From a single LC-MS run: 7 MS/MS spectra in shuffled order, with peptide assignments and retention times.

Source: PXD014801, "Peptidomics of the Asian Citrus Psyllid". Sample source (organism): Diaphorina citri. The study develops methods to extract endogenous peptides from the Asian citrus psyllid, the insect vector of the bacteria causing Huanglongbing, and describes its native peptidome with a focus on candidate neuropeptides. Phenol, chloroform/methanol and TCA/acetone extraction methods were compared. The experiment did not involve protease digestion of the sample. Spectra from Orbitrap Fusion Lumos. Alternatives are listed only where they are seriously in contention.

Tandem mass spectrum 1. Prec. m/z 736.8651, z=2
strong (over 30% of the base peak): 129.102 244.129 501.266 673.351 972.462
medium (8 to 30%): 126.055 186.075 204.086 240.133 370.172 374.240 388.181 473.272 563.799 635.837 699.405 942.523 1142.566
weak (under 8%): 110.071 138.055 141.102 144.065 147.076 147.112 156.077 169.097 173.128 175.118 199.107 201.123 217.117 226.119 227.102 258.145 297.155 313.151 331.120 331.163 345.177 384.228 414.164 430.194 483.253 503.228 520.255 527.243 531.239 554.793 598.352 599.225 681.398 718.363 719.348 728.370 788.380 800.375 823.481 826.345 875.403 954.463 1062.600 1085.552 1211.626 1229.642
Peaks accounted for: 147.112 -> y1, 374.240 -> y4, 673.351 -> y7, 788.380 -> y8, 875.403 -> y9, 972.462 -> y10, 1085.552 -> y11, 1142.566 -> y12, 635.837 -> y13 2+, 331.163 -> b3, 388.181 -> b4, 501.266 -> b5, 800.375 -> b8, 129.102 -> y1-H2O, 954.463 -> y10-H2O, 313.151 -> b3-H2O, 370.172 -> b4-H2O, 483.253 -> b5-H2O, 473.272 -> a5, 244.129 -> int. DK, 414.164 -> int. PSDGG, 527.243 -> int. PSDGGI
Ranked matches:
1. SDKGLPSDPSDGGIK (very strong)
RT (min): 21.6

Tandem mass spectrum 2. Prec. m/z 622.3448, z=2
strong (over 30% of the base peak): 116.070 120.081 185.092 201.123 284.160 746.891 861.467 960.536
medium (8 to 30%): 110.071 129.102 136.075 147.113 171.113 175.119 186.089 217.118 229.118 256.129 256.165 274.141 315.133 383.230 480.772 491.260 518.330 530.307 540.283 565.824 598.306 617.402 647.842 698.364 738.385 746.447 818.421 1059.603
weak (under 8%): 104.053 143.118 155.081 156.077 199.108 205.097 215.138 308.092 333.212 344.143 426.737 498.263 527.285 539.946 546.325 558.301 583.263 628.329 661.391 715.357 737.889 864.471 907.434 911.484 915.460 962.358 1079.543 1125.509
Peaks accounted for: 147.113 -> y1, 333.212 -> y3, 518.330 -> y5, 617.402 -> y6, 746.447 -> y7, 861.467 -> y8, 960.536 -> y9, 480.772 -> y9 2+, 1059.603 -> y10, 530.307 -> y10 2+, 565.824 -> y11 2+, 185.092 -> b2, 284.160 -> b3, 383.230 -> b4, 911.484 -> b9, 129.102 -> y1-H2O, 256.165 -> a3, 344.143 -> int. VDE
Ranked matches:
1. (ac)-AAVVDEVGKSVK (strong)
RT (min): 35.7

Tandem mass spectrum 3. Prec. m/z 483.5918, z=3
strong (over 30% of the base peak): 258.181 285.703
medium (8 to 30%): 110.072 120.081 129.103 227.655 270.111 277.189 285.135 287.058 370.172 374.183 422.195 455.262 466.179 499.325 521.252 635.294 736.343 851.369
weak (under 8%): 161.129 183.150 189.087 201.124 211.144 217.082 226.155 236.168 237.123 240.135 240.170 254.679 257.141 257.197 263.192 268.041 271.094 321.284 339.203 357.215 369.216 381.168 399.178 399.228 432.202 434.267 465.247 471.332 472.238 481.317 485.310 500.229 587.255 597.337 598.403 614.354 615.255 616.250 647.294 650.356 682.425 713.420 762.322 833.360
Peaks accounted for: 237.123 -> y2, 374.183 -> y3, 521.252 -> y4, 635.294 -> y5, 736.343 -> y6, 851.369 -> y7, 257.197 -> b2, 129.103 -> b2 2+, 499.325 -> b4, 713.420 -> b6, 357.215 -> b6 2+, 833.360 -> y7-H2O, 240.170 -> b2-NH3, 369.216 -> b3-NH3, 481.317 -> b4-H2O, 399.228 -> b7-NH3 2+, 471.332 -> a4, 399.178 -> int. NFH, 432.202 -> int. FHF, 500.229 -> int. TNFH, 110.072 -> immonium H, 120.081 -> immonium F
Ranked matches:
1. KKEIVDTNFHFA (very strong)
RT (min): 31.0

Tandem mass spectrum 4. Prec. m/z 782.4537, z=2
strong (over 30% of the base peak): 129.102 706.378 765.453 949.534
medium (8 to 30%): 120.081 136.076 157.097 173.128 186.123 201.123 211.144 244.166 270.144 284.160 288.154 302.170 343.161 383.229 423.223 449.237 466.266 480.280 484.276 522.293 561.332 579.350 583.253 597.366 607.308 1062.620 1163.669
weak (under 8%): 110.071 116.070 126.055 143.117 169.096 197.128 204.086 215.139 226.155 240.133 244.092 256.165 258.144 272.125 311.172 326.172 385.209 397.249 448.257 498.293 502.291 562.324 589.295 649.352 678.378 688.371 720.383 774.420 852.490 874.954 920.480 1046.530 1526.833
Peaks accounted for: 244.166 -> y2, 765.453 -> y7, 383.229 -> y7 2+, 852.490 -> y8, 949.534 -> y9, 1062.620 -> y10, 1163.669 -> y11, 201.123 -> b2, 288.154 -> b3, 502.291 -> b5, 129.102 -> y1-H2O, 226.155 -> y2-H2O, 466.266 -> y9-H2O 2+, 270.144 -> b3-H2O, 484.276 -> b5-H2O, 597.366 -> b6-H2O, 173.128 -> a2, 197.128 -> int. VP, 211.144 -> int. LP, 215.139 -> int. LT, 284.160 -> int. SLT-H2O, 302.170 -> int. SLT, 326.172 -> int. PLD, 423.223 -> int. PPLD, 522.293 -> int. PPLDV, 607.308 -> int. PSPPLD
Ranked matches:
1. TVSLTLPSPPLDVPK (very strong)
RT (min): 43.6

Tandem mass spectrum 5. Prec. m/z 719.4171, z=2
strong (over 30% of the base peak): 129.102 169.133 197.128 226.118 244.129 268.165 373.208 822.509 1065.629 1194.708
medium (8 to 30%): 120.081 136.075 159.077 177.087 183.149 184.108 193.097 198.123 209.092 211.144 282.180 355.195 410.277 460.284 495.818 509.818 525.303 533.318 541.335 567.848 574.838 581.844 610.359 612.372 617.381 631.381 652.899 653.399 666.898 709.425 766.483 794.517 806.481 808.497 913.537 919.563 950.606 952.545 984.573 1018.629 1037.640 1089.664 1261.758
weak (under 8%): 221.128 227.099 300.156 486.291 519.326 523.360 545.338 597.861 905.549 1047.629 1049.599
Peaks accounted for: 177.087 -> y2, 373.208 -> y4, 486.291 -> y5, 913.537 -> y9, 984.573 -> y10, 1194.708 -> y12, 597.861 -> y12 2+, 244.129 -> b2, 525.303 -> b5, 653.399 -> b6, 766.483 -> b7, 952.545 -> b9, 1065.629 -> b10, 533.318 -> b10 2+, 581.844 -> b11 2+, 1261.758 -> b12, 631.381 -> b12 2+, 666.898 -> b13 2+, 159.077 -> y2-H2O, 355.195 -> y4-H2O, 652.899 -> y13-H2O 2+, 226.118 -> b2-H2O, 227.099 -> b2-NH3, 806.481 -> b8-NH3, 1037.640 -> a10, 169.133 -> int. PV-CO, 183.149 -> int. PL-CO, 197.128 -> int. PV, 211.144 -> int. PL, 268.165 -> int. PVA, 282.180 -> int. PLA, 300.156 -> int. LGE, 410.277 -> int. KPLA, 523.360 -> int. PLAKL
Ranked matches:
1. DKPLAKLGEIPVAS (very strong)
RT (min): 34.9

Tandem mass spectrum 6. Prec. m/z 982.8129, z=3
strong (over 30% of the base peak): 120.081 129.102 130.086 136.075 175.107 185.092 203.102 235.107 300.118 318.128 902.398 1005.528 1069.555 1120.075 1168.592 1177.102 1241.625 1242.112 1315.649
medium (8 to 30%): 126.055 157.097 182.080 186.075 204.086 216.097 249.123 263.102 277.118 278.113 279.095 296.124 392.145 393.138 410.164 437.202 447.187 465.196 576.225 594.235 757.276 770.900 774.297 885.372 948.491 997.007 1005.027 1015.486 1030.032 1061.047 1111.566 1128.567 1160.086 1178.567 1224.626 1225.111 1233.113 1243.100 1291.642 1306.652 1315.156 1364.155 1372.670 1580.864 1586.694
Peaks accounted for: 182.080 -> y1, 296.124 -> y2, 410.164 -> y3, 774.297 -> y6, 902.398 -> y7, 1015.486 -> y8, 1128.567 -> y9, 770.900 -> y12 2+, 948.491 -> y15 2+, 1005.027 -> y16 2+, 1069.555 -> y17 2+, 1120.075 -> y18 2+, 1177.102 -> y19 2+, 1241.625 -> y20 2+, 1315.156 -> y21 2+, 1372.670 -> y22 2+, 203.102 -> b2, 318.128 -> b3, 465.196 -> b4, 594.235 -> b5, 278.113 -> y2-H2O, 279.095 -> y2-NH3, 393.138 -> y3-NH3, 757.276 -> y6-NH3, 885.372 -> y7-NH3, 1061.047 -> y17-NH3 2+, 1111.566 -> y18-NH3 2+, 1168.592 -> y19-NH3 2+, 1233.113 -> y20-NH3 2+, 1306.652 -> y21-NH3 2+, 1364.155 -> y22-NH3 2+, 185.092 -> b2-H2O, 300.118 -> b3-H2O, 447.187 -> b4-H2O, 576.225 -> b5-H2O, 175.107 -> a2, 437.202 -> a4, 216.097 -> int. NT, 235.107 -> int. DF-CO, 249.123 -> int. FE-CO, 263.102 -> int. DF, 277.118 -> int. FE, 392.145 -> int. DFE, 120.081 -> immonium F, 136.075 -> immonium Y, 1005.528 -> y16 2+ M+1, 1315.649 -> y21 2+ M+1
Ranked matches:
1. TTDFENTELNQIRQQLLKSNYNNY (very strong)
RT (min): 43.3

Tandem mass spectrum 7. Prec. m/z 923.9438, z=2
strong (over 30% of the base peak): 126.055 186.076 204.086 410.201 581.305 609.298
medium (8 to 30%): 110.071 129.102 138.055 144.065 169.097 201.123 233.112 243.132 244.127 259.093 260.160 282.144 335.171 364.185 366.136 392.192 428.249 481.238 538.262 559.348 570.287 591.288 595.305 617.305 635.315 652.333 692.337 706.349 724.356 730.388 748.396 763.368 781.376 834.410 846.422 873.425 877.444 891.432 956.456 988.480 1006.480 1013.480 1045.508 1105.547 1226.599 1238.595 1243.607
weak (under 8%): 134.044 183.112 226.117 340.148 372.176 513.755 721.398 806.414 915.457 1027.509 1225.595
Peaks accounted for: 134.044 -> y1, 233.112 -> y2, 956.456 -> y9, 1013.480 -> y10, 1238.595 -> y13, 481.238 -> b6, 538.262 -> b7, 609.298 -> b8, 706.349 -> b9, 763.368 -> b10, 834.410 -> b11, 891.432 -> b12, 988.480 -> b13, 1045.508 -> b14, 1243.607 -> b16, 591.288 -> b8-H2O, 873.425 -> b12-H2O, 1027.509 -> b14-H2O, 1225.595 -> b16-H2O, 581.305 -> a8, 806.414 -> a11, 226.117 -> int. GAP, 282.144 -> int. PPS, 372.176 -> int. IEE, 410.201 -> int. PPSGA, 595.305 -> int. PGPTIE, 1226.599 -> b16-H2O M+1
Ranked matches:
1. AGAPPSGAPGAGPGPTIEEVD (very strong)
RT (min): 29.9